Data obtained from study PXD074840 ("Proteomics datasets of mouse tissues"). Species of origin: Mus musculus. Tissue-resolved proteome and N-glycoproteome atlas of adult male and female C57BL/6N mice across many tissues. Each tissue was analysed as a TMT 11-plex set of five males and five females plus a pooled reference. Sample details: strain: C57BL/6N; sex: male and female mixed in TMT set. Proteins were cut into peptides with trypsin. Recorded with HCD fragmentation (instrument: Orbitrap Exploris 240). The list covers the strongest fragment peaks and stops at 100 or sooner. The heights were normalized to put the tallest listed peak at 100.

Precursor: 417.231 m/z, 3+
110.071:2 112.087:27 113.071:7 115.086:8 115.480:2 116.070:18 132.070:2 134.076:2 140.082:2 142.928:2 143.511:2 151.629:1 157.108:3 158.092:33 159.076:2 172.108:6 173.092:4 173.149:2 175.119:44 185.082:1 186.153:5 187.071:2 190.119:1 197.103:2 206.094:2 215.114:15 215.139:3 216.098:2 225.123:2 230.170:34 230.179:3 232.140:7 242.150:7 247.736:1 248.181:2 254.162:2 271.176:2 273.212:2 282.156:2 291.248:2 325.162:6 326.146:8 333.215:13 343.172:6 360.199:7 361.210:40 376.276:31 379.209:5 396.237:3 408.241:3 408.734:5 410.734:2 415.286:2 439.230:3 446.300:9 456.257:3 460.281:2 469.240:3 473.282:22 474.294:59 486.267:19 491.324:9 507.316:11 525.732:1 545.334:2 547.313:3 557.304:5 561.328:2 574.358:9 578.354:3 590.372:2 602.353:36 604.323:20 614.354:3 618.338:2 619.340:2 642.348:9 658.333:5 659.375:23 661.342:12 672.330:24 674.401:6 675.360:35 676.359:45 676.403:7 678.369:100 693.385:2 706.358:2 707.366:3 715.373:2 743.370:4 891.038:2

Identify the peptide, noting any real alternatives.
RLTDADAMK[TMT6plex] (confident)

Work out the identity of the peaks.
- y4-NH3+, 676.359
- cleaved tag, 230.170
- y1+, 376.276
- R-NH3 immonium, 112.087
- b6+, 672.330
- b4+, 486.267
- y2+, 507.316
- b5+, 557.304
- b7+, 743.370
- y3+, 578.354
- b4-NH3+, 469.240
- y2++, 254.162
- y4+, 693.385
- y3-NH3+, 561.328
- a7+, 715.373